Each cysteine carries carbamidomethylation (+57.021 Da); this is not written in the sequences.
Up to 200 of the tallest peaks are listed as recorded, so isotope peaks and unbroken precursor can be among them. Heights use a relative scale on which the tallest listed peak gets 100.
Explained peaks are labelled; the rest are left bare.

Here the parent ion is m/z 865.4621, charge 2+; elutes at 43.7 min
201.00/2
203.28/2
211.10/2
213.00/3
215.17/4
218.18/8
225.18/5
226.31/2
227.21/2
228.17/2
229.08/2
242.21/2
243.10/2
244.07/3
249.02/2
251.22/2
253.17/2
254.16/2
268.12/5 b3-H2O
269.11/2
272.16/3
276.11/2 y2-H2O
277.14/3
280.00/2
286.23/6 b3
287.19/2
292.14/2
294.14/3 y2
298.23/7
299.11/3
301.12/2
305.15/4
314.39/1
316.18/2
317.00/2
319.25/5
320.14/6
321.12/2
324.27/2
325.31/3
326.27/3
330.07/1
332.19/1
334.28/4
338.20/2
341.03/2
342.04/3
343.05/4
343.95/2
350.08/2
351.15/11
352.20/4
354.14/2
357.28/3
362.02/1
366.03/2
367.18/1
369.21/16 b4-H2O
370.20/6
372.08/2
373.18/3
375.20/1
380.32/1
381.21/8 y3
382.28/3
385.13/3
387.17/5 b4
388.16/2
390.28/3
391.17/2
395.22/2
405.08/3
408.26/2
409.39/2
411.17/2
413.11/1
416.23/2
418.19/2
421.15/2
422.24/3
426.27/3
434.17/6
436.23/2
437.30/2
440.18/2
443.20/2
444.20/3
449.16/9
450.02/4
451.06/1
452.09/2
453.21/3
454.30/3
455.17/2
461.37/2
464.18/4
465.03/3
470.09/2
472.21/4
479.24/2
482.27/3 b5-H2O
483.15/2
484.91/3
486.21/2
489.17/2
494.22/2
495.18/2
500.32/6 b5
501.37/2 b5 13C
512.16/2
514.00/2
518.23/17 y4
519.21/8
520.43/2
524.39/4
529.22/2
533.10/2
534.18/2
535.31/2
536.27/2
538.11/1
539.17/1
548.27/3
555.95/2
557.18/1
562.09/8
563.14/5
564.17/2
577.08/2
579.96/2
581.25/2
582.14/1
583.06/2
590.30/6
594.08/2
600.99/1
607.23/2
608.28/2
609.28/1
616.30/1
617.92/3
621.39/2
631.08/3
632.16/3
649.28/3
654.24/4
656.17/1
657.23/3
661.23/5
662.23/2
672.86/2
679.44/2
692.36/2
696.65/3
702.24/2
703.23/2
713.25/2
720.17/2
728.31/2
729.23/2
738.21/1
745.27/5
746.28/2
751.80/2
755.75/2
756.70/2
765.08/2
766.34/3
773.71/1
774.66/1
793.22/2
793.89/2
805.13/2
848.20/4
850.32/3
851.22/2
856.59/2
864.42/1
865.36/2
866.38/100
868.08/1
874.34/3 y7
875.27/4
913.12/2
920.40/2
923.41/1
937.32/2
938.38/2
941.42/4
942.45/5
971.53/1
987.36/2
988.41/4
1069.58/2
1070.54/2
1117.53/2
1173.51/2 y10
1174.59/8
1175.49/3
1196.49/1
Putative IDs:
1. AITTLGGELENIHSFK: 0.99
Elemental formula: C77H124N20O25
Calculated monoisotopic mass: 1728.9046 Da
Species: Bacillus subtilis
Stretches of unproven order: A1-T3, G7-L9, E10-I12, F15-K16

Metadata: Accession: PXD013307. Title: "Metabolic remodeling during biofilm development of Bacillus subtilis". The sample comes from Bacillus subtilis subsp. subtilis NCIB 3610 = ATCC 6051 = DSM 10. Sample details: strain: NCIB 3610; material: pellicle biofilm cells; time: 32 h. Digested with trypsin. Dissociation method: HCD. The fragment scans are low resolution (about ±0.5 m/z).